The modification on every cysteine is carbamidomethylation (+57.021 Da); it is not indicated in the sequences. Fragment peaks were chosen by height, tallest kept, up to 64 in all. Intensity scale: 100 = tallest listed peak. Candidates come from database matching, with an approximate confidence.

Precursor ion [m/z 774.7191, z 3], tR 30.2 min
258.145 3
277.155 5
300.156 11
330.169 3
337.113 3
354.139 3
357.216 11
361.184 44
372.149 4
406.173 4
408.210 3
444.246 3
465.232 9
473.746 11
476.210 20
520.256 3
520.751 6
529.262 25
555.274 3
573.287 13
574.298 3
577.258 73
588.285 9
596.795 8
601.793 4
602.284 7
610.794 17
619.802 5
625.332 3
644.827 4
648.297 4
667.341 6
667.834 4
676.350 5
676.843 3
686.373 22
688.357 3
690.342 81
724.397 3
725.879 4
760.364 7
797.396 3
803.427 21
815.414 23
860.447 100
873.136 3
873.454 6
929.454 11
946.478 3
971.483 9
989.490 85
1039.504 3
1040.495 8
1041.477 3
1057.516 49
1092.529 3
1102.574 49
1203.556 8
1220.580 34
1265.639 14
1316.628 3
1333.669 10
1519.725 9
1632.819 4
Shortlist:
1. KEVSEIENQYLEGLITDGER: 0.99
Modifications: none
Molecular formula: C99H160N26O38
Monoisotopic mass: 2321.1387 Da
Intensity explained: 91%
Backbone bonds with an ion: 16 of 19
Residues whose order the peaks leave open: K1-E2, G18-R20
Peak identities: 258.145 [b2]; 277.155 [int(YL)]; 300.156 [int(LEG)]; 330.169 [int(SEI)]; 354.139 [int(ENQ-H2O)]; 357.216 [b3]; 361.184 [y3]; 372.149 [int(ENQ)]; 406.173 [int(NQY)]; 408.210 [b7++]; 444.246 [b4]; 465.232 [b8++]; 476.210 [y4]; 520.256 [b9-H2O++]; 520.751 [b9-NH3++]; 529.262 [b9++]; 555.274 [b5-H2O]; 573.287 [b5]; 577.258 [y5]; 601.793 [b10-H2O++]; 602.284 [b10-NH3++]; 610.794 [b10++]; 667.341 [b11++]; 686.373 [b6]; 690.342 [y6]; 760.364 [b13++]; 803.427 [y7]; 815.414 [b7]; 860.447 [y8]; 873.454 [b15++]; 929.454 [b8]; 971.483 [y9-H2O]; 989.490 [y9]; 1039.504 [b9-H2O]; 1040.495 [b9-NH3]; 1057.516 [b9]; 1102.574 [y10]; 1203.556 [b10-NH3]; 1220.580 [b10]; 1265.639 [y11]; 1316.628 [b11-NH3]; 1333.669 [b11]; 1519.725 [b13]; 1632.819 [b14]

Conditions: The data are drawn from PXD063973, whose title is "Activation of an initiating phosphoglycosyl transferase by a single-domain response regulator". Derived from Myxococcus xanthus DK 1622. Experimental condition: strain: DK1622 background; material: cells. Digestion: trypsin. The measurements used Orbitrap Exploris 480 as the mass spectrometer and HCD for fragmentation.